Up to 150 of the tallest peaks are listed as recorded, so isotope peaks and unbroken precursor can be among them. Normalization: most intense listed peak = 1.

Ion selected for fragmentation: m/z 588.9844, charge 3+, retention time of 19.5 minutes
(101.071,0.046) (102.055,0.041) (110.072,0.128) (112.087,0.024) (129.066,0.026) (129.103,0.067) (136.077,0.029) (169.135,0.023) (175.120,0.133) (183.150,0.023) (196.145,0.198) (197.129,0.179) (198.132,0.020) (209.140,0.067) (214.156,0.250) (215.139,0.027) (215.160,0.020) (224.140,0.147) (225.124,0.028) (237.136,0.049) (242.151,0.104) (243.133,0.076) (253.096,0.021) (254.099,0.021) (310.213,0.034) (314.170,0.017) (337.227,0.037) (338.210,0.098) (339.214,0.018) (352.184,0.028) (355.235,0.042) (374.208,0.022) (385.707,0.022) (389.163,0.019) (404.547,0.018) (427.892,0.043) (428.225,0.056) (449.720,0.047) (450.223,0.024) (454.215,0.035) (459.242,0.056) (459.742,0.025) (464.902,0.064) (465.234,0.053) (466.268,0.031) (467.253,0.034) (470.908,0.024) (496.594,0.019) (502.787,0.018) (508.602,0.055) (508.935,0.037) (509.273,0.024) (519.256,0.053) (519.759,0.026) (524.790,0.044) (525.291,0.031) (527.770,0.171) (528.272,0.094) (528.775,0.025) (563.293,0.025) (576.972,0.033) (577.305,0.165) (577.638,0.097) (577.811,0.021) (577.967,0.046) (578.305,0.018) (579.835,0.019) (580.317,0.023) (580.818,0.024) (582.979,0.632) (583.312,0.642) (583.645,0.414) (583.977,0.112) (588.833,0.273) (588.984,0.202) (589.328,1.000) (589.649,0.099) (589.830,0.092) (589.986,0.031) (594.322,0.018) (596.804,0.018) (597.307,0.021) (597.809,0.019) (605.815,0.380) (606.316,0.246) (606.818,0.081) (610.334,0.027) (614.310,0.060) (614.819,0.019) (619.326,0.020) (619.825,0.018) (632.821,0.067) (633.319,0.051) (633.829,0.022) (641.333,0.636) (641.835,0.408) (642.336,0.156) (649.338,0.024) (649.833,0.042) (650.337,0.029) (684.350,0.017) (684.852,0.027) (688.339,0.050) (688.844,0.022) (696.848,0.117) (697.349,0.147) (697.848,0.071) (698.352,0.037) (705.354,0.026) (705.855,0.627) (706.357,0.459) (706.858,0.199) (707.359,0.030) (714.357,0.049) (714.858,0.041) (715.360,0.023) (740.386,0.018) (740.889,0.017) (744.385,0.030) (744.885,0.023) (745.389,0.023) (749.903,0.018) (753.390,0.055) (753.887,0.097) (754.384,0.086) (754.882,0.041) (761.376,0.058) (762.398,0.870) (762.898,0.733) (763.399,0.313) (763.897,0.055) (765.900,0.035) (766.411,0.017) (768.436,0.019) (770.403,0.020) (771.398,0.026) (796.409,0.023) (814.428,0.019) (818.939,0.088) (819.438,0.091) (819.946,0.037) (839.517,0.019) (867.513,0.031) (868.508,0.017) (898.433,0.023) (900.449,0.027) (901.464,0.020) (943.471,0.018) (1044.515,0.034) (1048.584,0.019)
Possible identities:
1. QLLEAGVHFGH[Oxidation]QTRR: 0.70
Neutral mass: 1763.931 Da
Annotation: 101.071 a1, 102.055 E immonium, 110.072 H immonium, 112.087 R-NH3 immonium, 129.066 int(AG), 175.120 y1, 209.140 int(VH-CO), 214.156 a2, 215.139 int(LE-CO), 215.160 a2 iso1, 224.140 b2-H2O, 225.124 b2-NH3, 237.136 int(VH), 242.151 b2, 243.133 int(LE), 314.170 int(LEA), 337.227 b3-H2O, 338.210 b3-NH3, 339.214 b3-NH3 iso1, 355.235 b3, 385.707 y6(2+), 459.242 y7(2+), 459.742 y7(2+) iso1, 466.268 b4-H2O, 467.253 b4-NH3, 470.908 y12(3+), 508.602 y13(3+), 508.935 y13(3+) iso1, 509.273 y13(3+) iso2, 519.256 y8-NH3(2+), 519.759 y8-NH3(2+) iso1, 527.770 y8(2+), 528.272 y8(2+) iso1, 528.775 y8(2+) iso2, 577.305 y9(2+), 577.811 y9(2+) iso1, 582.979 p-H2O(3+), 583.312 p-H2O(3+) iso1, 583.645 p-H2O(3+) iso2, 583.977 p-H2O(3+) iso3, 588.984 p(3+), 594.322 b6-H2O, 596.804 y10-H2O(2+), 597.307 y10-NH3(2+), 597.809 y10-NH3(2+) iso1, 605.815 y10(2+), 606.316 y10(2+) iso1, 606.818 y10(2+) iso2, 632.821 y11-NH3(2+), 633.319 y11-NH3(2+) iso1, 641.333 y11(2+), 641.835 y11(2+) iso1, 642.336 y11(2+) iso2, 696.848 y12-H2O(2+), 697.349 y12-H2O(2+) iso1, 697.848 y12-H2O(2+) iso2, 698.352 y12-H2O(2+) iso3, 705.855 y12(2+), 706.357 y12(2+) iso1, 706.858 y12(2+) iso2, 707.359 y12(2+) iso3, 753.887 y13-NH3(2+), 754.384 y13-NH3(2+) iso1, 754.882 y13-NH3(2+) iso2, 762.398 y13(2+), 762.898 y13(2+) iso1, 763.399 y13(2+) iso2, 763.897 y13(2+) iso3, 770.403 y6, 818.939 y14(2+), 819.438 y14(2+) iso1, 819.946 y14(2+) iso2, 900.449 y7-NH3

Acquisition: The sample was taken from Desulfofundulus sp. TPOSR. Sample conditions: strain: TPOSR (DSM 110707); genome: GCF_011393055.1; material: cells; treatment: lactate (20 mM) as electron donor; time: mid-exponential phase. Protein cleavage by trypsin. Which instrument and fragmentation? Orbitrap Exploris 480 and HCD.